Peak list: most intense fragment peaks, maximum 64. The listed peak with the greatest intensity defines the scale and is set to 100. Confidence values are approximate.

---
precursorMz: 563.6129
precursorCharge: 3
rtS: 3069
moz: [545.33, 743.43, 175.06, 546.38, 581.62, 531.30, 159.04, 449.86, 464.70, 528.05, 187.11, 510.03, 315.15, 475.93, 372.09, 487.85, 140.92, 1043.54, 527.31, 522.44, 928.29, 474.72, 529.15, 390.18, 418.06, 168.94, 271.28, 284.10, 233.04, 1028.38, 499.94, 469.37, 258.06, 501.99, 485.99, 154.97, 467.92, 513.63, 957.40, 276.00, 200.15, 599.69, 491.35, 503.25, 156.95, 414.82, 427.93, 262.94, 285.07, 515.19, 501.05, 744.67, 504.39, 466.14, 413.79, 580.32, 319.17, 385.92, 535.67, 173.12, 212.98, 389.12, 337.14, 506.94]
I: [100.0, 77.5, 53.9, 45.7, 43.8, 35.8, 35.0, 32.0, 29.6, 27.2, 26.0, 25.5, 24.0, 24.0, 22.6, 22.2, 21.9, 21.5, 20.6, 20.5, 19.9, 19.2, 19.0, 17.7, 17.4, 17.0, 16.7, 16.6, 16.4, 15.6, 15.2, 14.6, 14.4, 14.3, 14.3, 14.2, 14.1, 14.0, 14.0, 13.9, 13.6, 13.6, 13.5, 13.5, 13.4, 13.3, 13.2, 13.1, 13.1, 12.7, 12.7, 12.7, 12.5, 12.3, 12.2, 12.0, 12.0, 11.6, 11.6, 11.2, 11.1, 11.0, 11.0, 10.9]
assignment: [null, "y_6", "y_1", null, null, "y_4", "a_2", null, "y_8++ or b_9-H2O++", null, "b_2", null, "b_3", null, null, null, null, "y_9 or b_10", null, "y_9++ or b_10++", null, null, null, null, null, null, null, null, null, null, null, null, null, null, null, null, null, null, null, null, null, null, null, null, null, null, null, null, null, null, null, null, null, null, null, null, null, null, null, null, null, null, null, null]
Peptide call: GEQALFDGQPDLKDR - 99%
Mods: none; Calculated mass: 1687.8166 Da; Mass error: +0.2 ppm; Explained intensity: 24%; Measured neutral mass: 1687.817 Da; Specificity: one end was not made by the enzyme

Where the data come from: Taxon: Arabidopsis thaliana. Sample conditions: material: inflorescence. Digestion enzyme: trypsin. Spectra were recorded on Orbitrap Fusion using HCD fragmentation. Low-resolution MS/MS; allow 0.5 m/z on fragment masses.